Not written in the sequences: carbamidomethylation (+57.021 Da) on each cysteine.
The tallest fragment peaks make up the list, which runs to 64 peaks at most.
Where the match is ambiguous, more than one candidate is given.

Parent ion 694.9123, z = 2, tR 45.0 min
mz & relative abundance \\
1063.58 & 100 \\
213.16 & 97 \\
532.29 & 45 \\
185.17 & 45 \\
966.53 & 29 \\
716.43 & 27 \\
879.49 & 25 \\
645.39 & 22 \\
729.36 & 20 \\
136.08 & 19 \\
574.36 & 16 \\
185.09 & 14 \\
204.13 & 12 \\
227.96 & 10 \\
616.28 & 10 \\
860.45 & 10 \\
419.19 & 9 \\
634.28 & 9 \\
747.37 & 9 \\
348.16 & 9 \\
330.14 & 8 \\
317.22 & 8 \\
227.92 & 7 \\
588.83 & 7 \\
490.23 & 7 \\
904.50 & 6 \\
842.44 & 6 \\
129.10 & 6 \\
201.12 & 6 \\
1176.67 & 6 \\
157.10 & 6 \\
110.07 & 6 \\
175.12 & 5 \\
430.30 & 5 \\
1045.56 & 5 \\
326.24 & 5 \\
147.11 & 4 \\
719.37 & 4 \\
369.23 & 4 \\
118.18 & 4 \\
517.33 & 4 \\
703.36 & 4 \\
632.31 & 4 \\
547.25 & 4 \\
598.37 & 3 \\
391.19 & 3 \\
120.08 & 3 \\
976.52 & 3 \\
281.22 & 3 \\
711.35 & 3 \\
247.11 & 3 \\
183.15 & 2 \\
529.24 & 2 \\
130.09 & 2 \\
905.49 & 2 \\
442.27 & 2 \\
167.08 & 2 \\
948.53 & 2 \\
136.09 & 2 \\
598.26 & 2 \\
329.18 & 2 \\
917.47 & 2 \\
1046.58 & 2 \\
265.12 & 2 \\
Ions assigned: 147.11 -> y1+ +K, 204.13 -> y2+ +G, 317.22 -> y3+ +I, 430.30 -> y4+ +I, 517.33 -> y5+ +S, 574.36 -> y6+ +G, 645.39 -> y7+ +A, 716.43 -> y8+ +A, 879.49 -> y9+ +Y, 966.53 -> y10+ +S, 1063.58 -> y11+ +P, 532.29 -> y11++, 1176.67 -> y12+ +I, 588.83 -> y12++, 213.16 -> b2+ +VL, 326.24 -> b3+ +I, 129.10 -> y1-H2O+, 130.09 -> y1-NH3+, 1045.56 -> y11-H2O+, 185.17 -> a2+, 157.10 -> int PS-CO, 167.08 -> int PS-H2O, 185.09 -> int PS, 201.12 -> int SI, 329.18 -> int AGSI, 330.14 -> int PSY-H2O, 348.16 -> int PSY, 419.19 -> int PSYA, 490.23 -> int PSYAA, 547.25 -> int PSYAAG, 136.08 -> Imm-Y
Rank 1: VLIPSYAAGSIIGK, probability 0.99
Modifications: none
Formula: C65H109N15O18
Theoretical neutral mass: 1387.8075 Da
Precursor error: +1.8 ppm
Share of listed intensity explained: 78%
Backbone bonds with an ion: 12 of 13
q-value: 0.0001
Order not fixed by the main ion series: V1-L2

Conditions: The study covers Mus musculus and Heterocephalus glaber. Sample conditions: extract: in-gel tryptic digest. Digested with trypsin. Which instrument and fragmentation? Orbitrap Exploris 480 and HCD.